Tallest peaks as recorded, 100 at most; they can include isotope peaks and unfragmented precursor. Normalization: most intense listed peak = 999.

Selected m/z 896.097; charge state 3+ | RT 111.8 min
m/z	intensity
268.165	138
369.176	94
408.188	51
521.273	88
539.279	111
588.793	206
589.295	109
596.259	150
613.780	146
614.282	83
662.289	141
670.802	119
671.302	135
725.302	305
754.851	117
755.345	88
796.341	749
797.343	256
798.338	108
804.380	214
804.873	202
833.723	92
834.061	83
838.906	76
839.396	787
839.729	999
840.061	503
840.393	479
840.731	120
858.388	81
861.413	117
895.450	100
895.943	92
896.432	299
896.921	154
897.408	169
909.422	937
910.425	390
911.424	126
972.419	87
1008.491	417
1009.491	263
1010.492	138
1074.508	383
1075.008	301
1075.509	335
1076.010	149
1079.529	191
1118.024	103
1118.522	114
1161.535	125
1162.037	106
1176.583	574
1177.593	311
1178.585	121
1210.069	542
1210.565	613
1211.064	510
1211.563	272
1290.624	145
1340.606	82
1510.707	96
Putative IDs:
  IGPPSSPSATDKEENPAVLAENC(cam)FR: 99%
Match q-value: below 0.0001 | Protein: Protein EFR3 homolog A (EFR3A, Q14156) | Organism: Homo sapiens | Observed mass: 2685.269 Da | Residues whose order the peaks leave open: I1-G2, P7-D11, K12-E14, N22-R25
Ions assigned:
596.259: y4+
725.302: y5+
796.341: y6+
909.422: y7+
1008.491: y8+
1079.529: y9+
1176.583: y10+
588.793: y10++
1290.624: y11+
838.906: y14++
1074.508: y19++
1118.024: y20++
1161.535: y21++
1210.069: y22++
839.396: y23+++
268.165: b3+
539.279: b6+
1510.707: b15+
804.380: b16++
521.273: b6-H2O+
369.176: internal PPSS
589.295: y10++ isotope
797.343: y6+ isotope
839.729: y23+++ isotope
840.061: y23+++ 2nd isotope
840.393: y23+++ 3rd isotope
910.425: y7+ isotope
911.424: y7+ 2nd isotope
1009.491: y8+ isotope
1010.492: y8+ 2nd isotope
1075.008: y19++ isotope
1075.509: y19++ 2nd isotope
1076.010: y19++ 3rd isotope
1118.522: y20++ isotope
1162.037: y21++ isotope
1177.593: y10+ isotope
1210.565: y22++ isotope
1211.064: y22++ 2nd isotope
1211.563: y22++ 3rd isotope

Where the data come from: Origin (species): Homo sapiens. Recorded for this sample: strain: MiaPaCa-2; material: cell lysate immunoprecipitate; genotype: Flag-NUPR1 overexpression; treatment: glucose starvation; time: 24 h; extract: anti-Flag immunoprecipitation. Cleaved with trypsin. MS2 spectra: HCD, acquired on Q Exactive Plus.